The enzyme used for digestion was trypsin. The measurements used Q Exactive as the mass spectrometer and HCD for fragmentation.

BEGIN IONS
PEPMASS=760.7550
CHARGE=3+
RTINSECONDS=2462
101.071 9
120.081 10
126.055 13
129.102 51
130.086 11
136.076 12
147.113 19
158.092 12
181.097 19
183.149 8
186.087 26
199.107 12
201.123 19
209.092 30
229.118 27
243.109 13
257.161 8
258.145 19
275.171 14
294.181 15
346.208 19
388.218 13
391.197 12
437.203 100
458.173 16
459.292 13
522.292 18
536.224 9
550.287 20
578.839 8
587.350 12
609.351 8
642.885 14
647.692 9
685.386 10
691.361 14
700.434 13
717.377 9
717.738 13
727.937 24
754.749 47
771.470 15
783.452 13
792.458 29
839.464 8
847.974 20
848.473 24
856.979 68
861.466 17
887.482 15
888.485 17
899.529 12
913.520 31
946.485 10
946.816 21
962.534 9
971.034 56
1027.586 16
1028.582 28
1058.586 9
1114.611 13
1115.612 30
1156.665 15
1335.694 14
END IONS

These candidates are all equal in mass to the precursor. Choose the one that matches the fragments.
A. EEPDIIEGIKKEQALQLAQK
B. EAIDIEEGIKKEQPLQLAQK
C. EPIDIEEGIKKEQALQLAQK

Answer: C
Totals of matched b and y ions: 16 for A, 7 for B and 19 for C.

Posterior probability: 0.99
What each peak is:
m/z 101.071: imm. Q
m/z 129.102: y1-H2O
m/z 130.086: y1-NH3
m/z 147.113: y1
m/z 199.107: a2
m/z 201.123: ID-CO internal
m/z 209.092: b2-H2O
m/z 229.118: ID internal
m/z 257.161: y2-H2O
m/z 258.145: y2-NH3
m/z 275.171: y2
m/z 294.181: y5²⁺
m/z 346.208: y3
m/z 437.203: b4-H2O
m/z 459.292: y4
m/z 550.287: b5-H2O
m/z 578.839: y10²⁺
m/z 587.350: y5
m/z 642.885: y11²⁺
m/z 647.692: y17³⁺
m/z 685.386: y18³⁺
m/z 691.361: b12²⁺
m/z 700.434: y6
m/z 717.738: y19³⁺
m/z 727.937: y13²⁺
m/z 754.749: p-H2O³⁺
m/z 771.470: y7
m/z 783.452: y14-H2O²⁺
m/z 792.458: y14²⁺
m/z 847.974: y15-H2O²⁺
m/z 848.473: y15-NH3²⁺
m/z 856.979: y15²⁺
m/z 899.529: y8
m/z 913.520: y16²⁺
m/z 971.034: y17²⁺
m/z 1027.586: y18²⁺
m/z 1156.665: y10